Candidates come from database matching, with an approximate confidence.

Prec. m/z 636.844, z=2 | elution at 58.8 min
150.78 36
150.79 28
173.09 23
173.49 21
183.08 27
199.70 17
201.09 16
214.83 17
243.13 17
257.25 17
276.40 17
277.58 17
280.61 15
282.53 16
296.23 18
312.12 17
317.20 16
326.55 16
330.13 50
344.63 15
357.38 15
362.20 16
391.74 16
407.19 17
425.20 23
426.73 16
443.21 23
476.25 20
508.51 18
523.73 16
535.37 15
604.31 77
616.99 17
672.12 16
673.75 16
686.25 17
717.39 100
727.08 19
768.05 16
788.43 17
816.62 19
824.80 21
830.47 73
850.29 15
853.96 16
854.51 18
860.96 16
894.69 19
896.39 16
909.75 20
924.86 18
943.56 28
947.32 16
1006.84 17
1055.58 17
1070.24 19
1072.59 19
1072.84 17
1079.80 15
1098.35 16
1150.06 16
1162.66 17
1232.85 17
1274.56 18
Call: EAELLLNQTNK, probability 99%
Mods: none
Formula: C54H93N15O20
Calculated monoisotopic mass: 1271.6721 Da
Matched intensity: 35%
Cleavages seen: 6 of 10
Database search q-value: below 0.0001
Precursor neutral mass: 1271.673 Da
Fragment ions: a2 at 173.09, b2-H2O at 183.08, b2 at 201.09, b3-H2O at 312.12, b3 at 330.13, y3 at 362.20, b4-H2O at 425.20, b4 at 443.21, y5 at 604.31, y6 at 717.39, y7 at 830.47, y8 at 943.56, y9 at 1072.59

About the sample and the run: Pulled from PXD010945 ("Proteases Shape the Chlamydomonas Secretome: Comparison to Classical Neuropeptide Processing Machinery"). Taxon: Chlamydomonas reinhardtii. Conditions of this sample: material: soluble secretome of mating gametes; extract: SDS-PAGE gel slice, tryptic digest. Peptides were generated by digestion with trypsin. Spectrometer: Orbitrap Fusion.